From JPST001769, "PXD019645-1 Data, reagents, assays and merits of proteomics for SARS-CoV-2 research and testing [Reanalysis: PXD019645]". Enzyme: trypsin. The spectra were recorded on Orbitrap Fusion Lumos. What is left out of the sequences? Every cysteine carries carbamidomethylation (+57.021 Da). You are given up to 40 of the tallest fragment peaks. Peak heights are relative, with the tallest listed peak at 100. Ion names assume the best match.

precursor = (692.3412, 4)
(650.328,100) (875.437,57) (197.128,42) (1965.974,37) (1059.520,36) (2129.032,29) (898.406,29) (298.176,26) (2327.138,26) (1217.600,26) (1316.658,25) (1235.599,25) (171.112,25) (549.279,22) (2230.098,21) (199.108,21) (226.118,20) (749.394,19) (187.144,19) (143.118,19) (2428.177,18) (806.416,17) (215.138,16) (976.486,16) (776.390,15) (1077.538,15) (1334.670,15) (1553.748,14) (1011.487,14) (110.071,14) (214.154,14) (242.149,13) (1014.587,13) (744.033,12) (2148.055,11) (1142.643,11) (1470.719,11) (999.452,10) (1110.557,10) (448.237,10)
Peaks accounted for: 448.237 = y(3); 549.279 = y(4); 650.328 = y(5); 749.394 = y(6); 806.416 = y(7); 875.437 = y(8)-H2O; 976.486 = y(9)-CH4SO; 1077.538 = y(10)-CH4SO; 1235.599 = y(12)-CH4SO; 1334.670 = y(13)-CH4SO; 110.071 = imm(H)
Putative peptide: [Acetyl]-LTTPTYGDLNHLVSATM[Oxidation]SGVTTCLR
ID confidence: 90%
Molecular formula: C117H192N32O41S2 | Calculated monoisotopic mass: 2765.3364 Da | Share of listed intensity explained: 35% | Bond coverage: 5 of 24 | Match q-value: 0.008 | Measured neutral mass: 2765.336 Da | Residues whose order the peaks leave open: L1-S18, C23-R25